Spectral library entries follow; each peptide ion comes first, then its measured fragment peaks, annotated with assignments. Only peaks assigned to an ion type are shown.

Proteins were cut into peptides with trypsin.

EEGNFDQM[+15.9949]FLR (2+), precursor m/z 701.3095
120.081 999 immonium F
172.072 373 internal GN
175.119 942 y1+
231.097 650 a2+
241.082 615 b2-H2O+
259.093 127 b2+
288.203 496 y2+
412.144 118 b4-H2O+
435.272 373 y3+
518.310 209 y4-CH4SO+
559.213 171 b5-H2O+
582.306 198 y4+
646.369 645 y5-CH4SO+
710.365 272 y5+
761.395 788 y6-CH4SO+
825.393 518 y6+
908.466 509 y7-CH4SO+
972.458 212 y7+
1022.505 152 y8-CH4SO+
1079.527 539 y9-CH4SO+
1143.517 122 y9+
ID confidence: secure

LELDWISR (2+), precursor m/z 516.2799
158.092 41 y1-NH3+
159.091 222 immonium W
175.119 233 y1+
201.124 61 internal IS
215.139 999 a2+
229.119 56 internal LD
243.134 585 b2+
245.124 72 y2-NH3+
262.150 169 y2+
302.113 94 internal DW
358.209 49 y3-NH3+
375.234 155 y3+
415.197 122 internal LDW
561.314 837 y4+
676.339 452 y5+
789.424 832 y6+
900.454 52 y7-H2O+
918.467 273 y7+
ID confidence: secure